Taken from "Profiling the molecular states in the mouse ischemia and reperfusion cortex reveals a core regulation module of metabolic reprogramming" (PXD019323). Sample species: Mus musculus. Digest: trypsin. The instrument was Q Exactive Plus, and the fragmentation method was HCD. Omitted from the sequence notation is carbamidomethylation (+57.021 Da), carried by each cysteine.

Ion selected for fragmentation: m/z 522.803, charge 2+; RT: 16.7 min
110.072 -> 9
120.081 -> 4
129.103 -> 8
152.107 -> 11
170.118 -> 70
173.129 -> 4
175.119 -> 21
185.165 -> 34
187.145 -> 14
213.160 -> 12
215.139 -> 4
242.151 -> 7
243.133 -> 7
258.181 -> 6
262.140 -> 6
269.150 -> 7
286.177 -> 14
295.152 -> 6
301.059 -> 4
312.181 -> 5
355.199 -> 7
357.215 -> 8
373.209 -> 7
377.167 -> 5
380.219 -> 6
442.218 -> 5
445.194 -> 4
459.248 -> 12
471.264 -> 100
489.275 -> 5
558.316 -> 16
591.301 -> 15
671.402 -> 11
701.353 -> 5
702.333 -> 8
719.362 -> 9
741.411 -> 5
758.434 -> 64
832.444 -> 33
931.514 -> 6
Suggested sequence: LVLQK(+86.04)DDK (confidence 0.90)
Calculated mass: 1043.5863 Da | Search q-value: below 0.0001 | Observed mass: 1043.591 Da | Residues the ladder does not order: D7-K8
Assignments: y2 = 262.140; y3 = 377.167; y4 = 591.301; y5 = 719.362; y6 = 832.444; y7 = 931.514; b2 = 213.160; y1-H2O = 129.103; y5-H2O = 701.353; y5-NH3 = 702.333; a2 = 185.165; internal K(+86.04)DD = 445.194